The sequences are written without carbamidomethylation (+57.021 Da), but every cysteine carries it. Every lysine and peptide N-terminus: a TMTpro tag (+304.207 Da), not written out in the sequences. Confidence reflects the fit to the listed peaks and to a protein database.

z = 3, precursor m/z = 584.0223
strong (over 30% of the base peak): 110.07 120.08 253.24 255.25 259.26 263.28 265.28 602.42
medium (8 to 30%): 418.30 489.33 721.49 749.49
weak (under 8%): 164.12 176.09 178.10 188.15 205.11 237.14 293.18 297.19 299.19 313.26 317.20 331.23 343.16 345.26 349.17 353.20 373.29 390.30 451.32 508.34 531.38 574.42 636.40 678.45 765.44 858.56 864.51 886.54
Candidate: LALFHVEQGK (99%)
Modified residues: only the fixed ones
Elemental formula: C69[13C]14H134N16[15N]4O20
Intensity explained: 32%
Observed mass: 1749.045 Da
Order taken from the database: none
Interpreted peaks: 110.07 [imm H] | 120.08 [imm F] | 390.30 [a1] | 418.30 [b1] | 451.32 [y1] | 489.33 [b2] | 508.34 [y2] | 574.42 [a3] | 602.42 [b3] | 636.40 [y3] | 721.49 [a4] | 749.49 [b4] | 765.44 [y4] | 864.51 [y5] | 886.54 [b5]

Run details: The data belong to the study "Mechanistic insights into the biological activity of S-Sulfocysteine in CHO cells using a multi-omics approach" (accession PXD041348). The sample was sourced from Cricetulus griseus. Sample conditions: run type: fraction series; strain: CHO-K1 GS; material: cells; extract: tryptic peptides, high pH reversed-phase fraction; fraction: fraction 4. enzyme=trypsin. The peptides were measured on timsTOF Pro.